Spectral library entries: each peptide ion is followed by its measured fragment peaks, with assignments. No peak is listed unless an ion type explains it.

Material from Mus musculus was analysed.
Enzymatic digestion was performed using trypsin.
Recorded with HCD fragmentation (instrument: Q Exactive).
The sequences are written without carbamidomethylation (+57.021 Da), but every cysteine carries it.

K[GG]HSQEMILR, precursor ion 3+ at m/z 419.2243
102.0551   103 <imm(E)>
104.0532   424 <imm(M)>
110.0716   257 <imm(H)>
175.1188   383 <y1>
216.0979   59 <int SQ>
225.0978   45 <int HS>
271.1762   51 <y2-NH3>
288.2033   707 <y2>
353.6708   41 <b5-H2O²⁺>
380.2045   31 <b2>
401.2872   999 <y3>
498.2598   146 <y8-H2O²⁺>
507.2652   360 <y8²⁺>
532.3298   617 <y4>
661.3687   209 <y5>
724.3343   55 <b5>
789.4282   59 <y6>
876.4615   410 <y7>
1013.5257   57 <y8>
Probability: 0.99